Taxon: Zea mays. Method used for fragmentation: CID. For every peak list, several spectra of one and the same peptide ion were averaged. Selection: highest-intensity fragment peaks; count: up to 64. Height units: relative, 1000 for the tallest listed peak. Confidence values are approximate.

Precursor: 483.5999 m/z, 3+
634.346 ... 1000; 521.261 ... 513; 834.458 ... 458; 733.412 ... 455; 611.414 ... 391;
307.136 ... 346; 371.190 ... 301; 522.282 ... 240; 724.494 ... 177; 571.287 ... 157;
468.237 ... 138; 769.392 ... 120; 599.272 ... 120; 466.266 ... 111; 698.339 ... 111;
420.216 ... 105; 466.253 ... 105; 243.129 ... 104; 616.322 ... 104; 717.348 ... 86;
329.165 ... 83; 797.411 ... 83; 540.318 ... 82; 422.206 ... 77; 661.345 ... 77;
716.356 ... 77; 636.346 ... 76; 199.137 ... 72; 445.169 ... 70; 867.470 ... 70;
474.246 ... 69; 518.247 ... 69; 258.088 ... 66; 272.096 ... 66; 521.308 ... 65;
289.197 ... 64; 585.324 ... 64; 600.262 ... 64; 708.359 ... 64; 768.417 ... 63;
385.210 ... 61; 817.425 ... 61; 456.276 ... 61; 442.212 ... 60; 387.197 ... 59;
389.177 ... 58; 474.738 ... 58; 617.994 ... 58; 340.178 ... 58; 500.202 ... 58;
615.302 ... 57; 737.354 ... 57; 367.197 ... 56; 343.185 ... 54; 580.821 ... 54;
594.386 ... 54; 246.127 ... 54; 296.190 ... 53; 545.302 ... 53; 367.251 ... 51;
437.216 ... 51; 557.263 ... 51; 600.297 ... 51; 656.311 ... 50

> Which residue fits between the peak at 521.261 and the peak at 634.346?
The residue matching the gap of 113.085 is leucine or isoleucine (L/I), residue mass 113.084.

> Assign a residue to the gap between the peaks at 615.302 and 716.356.
The gap equals 101.054 and corresponds to threonine (T), which has a residue mass of 101.048.

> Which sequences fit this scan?
VVGDLMTVLTLC(+57.02)K
Confidence in the match: 0.99

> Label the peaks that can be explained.
634.346 y5, 521.261 y4, 834.458 y7, 733.412 y6, 307.136 y2, 371.190 b4, 466.266 b5-H2O, 698.339 b7-H2O, 420.216 y3, 616.322 y5-H2O, 797.411 b8-H2O, 716.356 b7, 199.137 b2, 474.246 y8-H2O++, 817.425 y7-NH3, 474.738 y8-NH3++, 615.302 b6, 343.185 a4

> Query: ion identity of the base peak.
m/z 634.346 is due to y5, that is, the last 5 residues (LTLCK), charge 1+.

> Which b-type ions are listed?
b2, b4, b6 and b7.